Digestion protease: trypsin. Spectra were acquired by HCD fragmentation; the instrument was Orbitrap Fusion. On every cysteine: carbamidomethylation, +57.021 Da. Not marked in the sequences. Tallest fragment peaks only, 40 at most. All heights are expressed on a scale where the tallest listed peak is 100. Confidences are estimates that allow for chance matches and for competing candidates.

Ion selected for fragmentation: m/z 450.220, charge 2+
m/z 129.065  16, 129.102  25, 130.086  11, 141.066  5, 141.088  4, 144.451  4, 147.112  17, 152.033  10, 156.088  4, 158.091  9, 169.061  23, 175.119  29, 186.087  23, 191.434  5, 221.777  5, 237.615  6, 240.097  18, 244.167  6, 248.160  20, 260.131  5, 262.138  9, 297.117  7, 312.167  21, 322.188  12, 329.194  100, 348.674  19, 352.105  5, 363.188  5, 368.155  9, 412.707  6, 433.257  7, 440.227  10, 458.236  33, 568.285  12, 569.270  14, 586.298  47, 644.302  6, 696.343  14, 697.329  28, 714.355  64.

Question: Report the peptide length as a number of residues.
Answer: 8 residues.

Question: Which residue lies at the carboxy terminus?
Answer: R = arginine.

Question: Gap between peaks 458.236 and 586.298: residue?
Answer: Delta = 128.062; match: glutamine (Q) (residue mass 128.059).

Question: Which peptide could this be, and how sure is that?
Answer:
1. GQQQEPGR (high, 99%)

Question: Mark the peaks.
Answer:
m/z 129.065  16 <?>, 129.102  25 <?>, 130.086  11 <?>, 141.066  5 <?>, 141.088  4 <?>, 144.451  4 <?>, 147.112  17 <?>, 152.033  10 <?>, 156.088  4 <?>, 158.091  9 <a(2)>, 169.061  23 <b(2)-NH3>, 175.119  29 <y(1)>, 186.087  23 <b(2)>, 191.434  5 <?>, 221.777  5 <?>, 237.615  6 <?>, 240.097  18 <?>, 244.167  6 <?>, 248.160  20 <?>, 260.131  5 <?>, 262.138  9 <?>, 297.117  7 <b(3)-NH3>, 312.167  21 <y(3)-NH3>, 322.188  12 <?>, 329.194  100 <y(3)>, 348.674  19 <y(6)-H2O++>, 352.105  5 <?>, 363.188  5 <?>, 368.155  9 <?>, 412.707  6 <y(7)-H2O++>, 433.257  7 <?>, 440.227  10 <y(4)-H2O>, 458.236  33 <y(4)>, 568.285  12 <y(5)-H2O>, 569.270  14 <y(5)-NH3>, 586.298  47 <y(5)>, 644.302  6 <?>, 696.343  14 <y(6)-H2O>, 697.329  28 <y(6)-NH3>, 714.355  64 <y(6)>.